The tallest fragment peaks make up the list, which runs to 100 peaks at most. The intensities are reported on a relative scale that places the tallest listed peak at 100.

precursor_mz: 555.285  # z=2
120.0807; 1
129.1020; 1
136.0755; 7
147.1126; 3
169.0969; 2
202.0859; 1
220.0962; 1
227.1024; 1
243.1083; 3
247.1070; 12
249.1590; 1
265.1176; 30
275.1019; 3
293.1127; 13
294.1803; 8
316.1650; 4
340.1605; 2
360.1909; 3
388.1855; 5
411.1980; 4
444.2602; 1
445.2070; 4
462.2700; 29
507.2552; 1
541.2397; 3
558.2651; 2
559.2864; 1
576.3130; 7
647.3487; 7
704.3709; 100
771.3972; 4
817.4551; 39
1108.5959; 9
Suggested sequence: EYIGANPAFK [very high, 99%]
Elemental formula: C52H76N12O15; Calculated monoisotopic mass: 1108.5553 Da; Intensity explained: 87%; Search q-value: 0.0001; Precursor neutral mass: 1108.555 Da
Annotation: y7+ at 704.3709 | y8+ at 817.4551 | a2+ at 265.1176 | y4+ at 462.2700 | b2+ at 293.1127 | y2+ at 294.1803 | y6+ at 647.3487 | y5+ at 576.3130 | immonium Y at 136.0755 | b3-H2O+ at 388.1855 | b4-H2O+ at 445.2070 | PAF internal at 316.1650 | b2-H2O+ at 275.1019 | GAN internal at 243.1083 | y1+ at 147.1126 | GANP internal at 340.1605 | PA internal at 169.0969 | y5-NH3+ at 559.2864 | immonium F at 120.0807 | y1-H2O+ at 129.1020 | y4-H2O+ at 444.2602

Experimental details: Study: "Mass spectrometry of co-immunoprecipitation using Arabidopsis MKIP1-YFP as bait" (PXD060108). The sample was obtained from Arabidopsis thaliana. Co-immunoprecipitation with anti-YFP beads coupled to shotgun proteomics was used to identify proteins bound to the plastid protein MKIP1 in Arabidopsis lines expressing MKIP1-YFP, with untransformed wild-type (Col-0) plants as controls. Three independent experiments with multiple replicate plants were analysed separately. The sample: strain: Col-0; extract: anti-YFP co-immunoprecipitate. The sample was digested using trypsin. What were the spectra measured on? Q Exactive. Multiply charged fragments may be listed at their singly charged m/z, since the data were charge-deconvoluted.